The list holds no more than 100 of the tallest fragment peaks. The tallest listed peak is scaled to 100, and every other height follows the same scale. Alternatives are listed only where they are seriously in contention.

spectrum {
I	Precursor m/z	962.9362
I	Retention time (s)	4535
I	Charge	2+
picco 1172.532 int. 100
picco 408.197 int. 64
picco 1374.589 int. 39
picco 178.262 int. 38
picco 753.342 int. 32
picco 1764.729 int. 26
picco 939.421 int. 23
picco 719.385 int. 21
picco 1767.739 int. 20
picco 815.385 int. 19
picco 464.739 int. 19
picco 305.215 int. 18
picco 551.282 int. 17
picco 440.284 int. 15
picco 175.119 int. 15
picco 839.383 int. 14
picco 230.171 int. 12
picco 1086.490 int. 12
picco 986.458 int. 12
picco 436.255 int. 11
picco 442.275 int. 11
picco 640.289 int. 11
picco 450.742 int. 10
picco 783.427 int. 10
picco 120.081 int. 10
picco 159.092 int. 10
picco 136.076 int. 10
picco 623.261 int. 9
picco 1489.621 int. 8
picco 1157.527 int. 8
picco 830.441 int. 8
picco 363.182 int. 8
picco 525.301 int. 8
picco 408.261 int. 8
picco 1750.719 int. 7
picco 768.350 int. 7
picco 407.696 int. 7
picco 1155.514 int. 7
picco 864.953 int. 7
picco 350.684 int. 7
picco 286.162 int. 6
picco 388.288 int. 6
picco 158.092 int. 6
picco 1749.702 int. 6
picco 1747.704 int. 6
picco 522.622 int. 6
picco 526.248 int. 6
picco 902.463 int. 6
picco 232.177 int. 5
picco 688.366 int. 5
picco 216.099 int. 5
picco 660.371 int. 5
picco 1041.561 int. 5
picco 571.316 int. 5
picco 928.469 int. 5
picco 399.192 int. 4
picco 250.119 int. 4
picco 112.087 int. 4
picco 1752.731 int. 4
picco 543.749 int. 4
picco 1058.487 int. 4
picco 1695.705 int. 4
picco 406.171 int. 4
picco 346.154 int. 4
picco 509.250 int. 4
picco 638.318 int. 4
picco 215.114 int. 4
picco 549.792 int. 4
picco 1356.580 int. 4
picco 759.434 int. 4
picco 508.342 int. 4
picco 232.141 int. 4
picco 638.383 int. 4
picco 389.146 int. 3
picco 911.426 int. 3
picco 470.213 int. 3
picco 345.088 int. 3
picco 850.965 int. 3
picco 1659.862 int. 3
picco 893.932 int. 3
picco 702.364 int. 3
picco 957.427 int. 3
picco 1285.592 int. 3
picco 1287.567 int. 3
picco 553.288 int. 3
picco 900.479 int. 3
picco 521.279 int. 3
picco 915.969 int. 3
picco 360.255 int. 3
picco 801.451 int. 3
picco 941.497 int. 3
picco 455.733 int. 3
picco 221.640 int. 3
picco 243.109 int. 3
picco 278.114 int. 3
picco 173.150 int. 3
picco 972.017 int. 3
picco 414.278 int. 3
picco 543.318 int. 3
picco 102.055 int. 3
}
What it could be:
* (+304.21)-MDSDWFAQNYMGR: high
Mods: a TMTpro tag on the N-terminus | Formula: C78[13C]7H122N20[15N]2O25S2 | Calculated monoisotopic mass: 1923.8568 Da | Error: +0.5 ppm | Explained intensity: 48% | Protein: Trifunctional enzyme subunit beta, mitochondrial (Hadhb, Q99JY0) | Termini: one end was not made by the enzyme | Residues the ladder does not order: none
Assigned peaks: y1 175.119, y2 232.141, y3 363.182, y4 526.248, y5 640.289, y6 768.350, y7 839.383, y8 986.458, y9 1172.532, y10 1287.567, y11 1374.589, y12 1489.621, b1 436.255, b2 551.282, b3 638.318, b4 753.342, b5 939.421, b6 1086.490, b7 1157.527, b8 1285.592, y1-NH3 158.092, y2-NH3 215.114, y3-NH3 346.154, y5-NH3 623.261, y9-NH3 1155.514, y11-H2O 1356.580, a1 408.261, a5 911.426, internal QN 243.109, internal NY-CO 250.119, internal NY 278.114, internal SDW 389.146, internal QNY 406.171, Imm-R-NH3 112.087, Imm-F 120.081, Imm-Y 136.076, Imm-W 159.092, tag ion 305.215

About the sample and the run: Biological source: Mus musculus. Sample conditions: material: heart. Protein cleavage by trypsin. Fragment spectra were generated by HCD and measured on Orbitrap Fusion Lumos.